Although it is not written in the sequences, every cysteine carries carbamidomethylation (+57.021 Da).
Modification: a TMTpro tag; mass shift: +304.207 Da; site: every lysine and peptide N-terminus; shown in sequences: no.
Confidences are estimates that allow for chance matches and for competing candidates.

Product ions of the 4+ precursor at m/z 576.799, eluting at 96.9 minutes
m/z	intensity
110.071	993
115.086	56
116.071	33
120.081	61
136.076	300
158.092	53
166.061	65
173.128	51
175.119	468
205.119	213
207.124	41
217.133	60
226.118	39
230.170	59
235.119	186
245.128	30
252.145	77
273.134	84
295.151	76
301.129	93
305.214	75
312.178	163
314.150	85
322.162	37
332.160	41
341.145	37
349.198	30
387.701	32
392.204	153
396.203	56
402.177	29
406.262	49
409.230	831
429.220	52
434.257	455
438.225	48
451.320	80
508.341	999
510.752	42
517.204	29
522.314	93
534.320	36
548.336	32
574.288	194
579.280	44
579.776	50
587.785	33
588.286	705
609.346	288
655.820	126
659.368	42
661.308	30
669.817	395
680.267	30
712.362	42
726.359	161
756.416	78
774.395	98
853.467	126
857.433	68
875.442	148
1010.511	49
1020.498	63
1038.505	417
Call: EPQDTYHYLPFSLPHR 0.99
Mods: only the fixed ones
Elemental formula: C101[13C]7H155N25[15N]2O29
Monoisotopic mass: 2303.1660 Da
Intensity explained: 77%
Protein: Clusterin (CLU, P10909)
Position in protein: 199-214
Measured neutral mass: 2303.167 Da
Residues whose order the peaks leave open: P2-Q3
Fragment annotation:
110.071	993	imm(H)
115.086	56	unknown
116.071	33	unknown
120.081	61	imm(F)
136.076	300	imm(Y)
158.092	53	y1-NH3
166.061	65	unknown
173.128	51	unknown
175.119	468	y1
205.119	213	y3^2+
207.124	41	internal-PH-CO
217.133	60	internal-PF-CO
226.118	39	internal-PQ
230.170	59	unknown
235.119	186	internal-PH
245.128	30	internal-PF
252.145	77	unknown
273.134	84	internal-YH-CO
295.151	76	y2-NH3
301.129	93	internal-YH
305.214	75	whole tag
312.178	163	y2
314.150	85	internal-PFS-H2O
322.162	37	unknown
332.160	41	internal-PFS
341.145	37	internal-PQD
349.198	30	unknown
387.701	32	unknown
392.204	153	y3-NH3
396.203	56	unknown
402.177	29	internal-TYH
406.262	49	a1
409.230	831	y3
429.220	52	unknown
434.257	455	b1
438.225	48	unknown
451.320	80	unknown
508.341	999	unknown
510.752	42	unknown
517.204	29	internal-DTYH
522.314	93	y4
534.320	36	unknown
548.336	32	unknown
574.288	194	unknown
579.280	44	b7-H2O^2+
579.776	50	b7-NH3^2+
587.785	33	unknown
588.286	705	b7^2+
609.346	288	y5
655.820	126	unknown
659.368	42	b3
661.308	30	b8-NH3^2+
669.817	395	b8^2+
680.267	30	unknown
712.362	42	unknown
726.359	161	b9^2+
756.416	78	y6
774.395	98	b4
853.467	126	y7
857.433	68	b5-H2O
875.442	148	b5
1010.511	49	a6
1020.498	63	b6-H2O
1038.505	417	b6

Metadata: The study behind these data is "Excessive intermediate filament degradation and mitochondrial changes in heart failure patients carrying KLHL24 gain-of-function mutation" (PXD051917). The sample under study is from Homo sapiens. Digestion of the proteins employed trypsin. Fragment spectra were generated by HCD and measured on Orbitrap Exploris 480.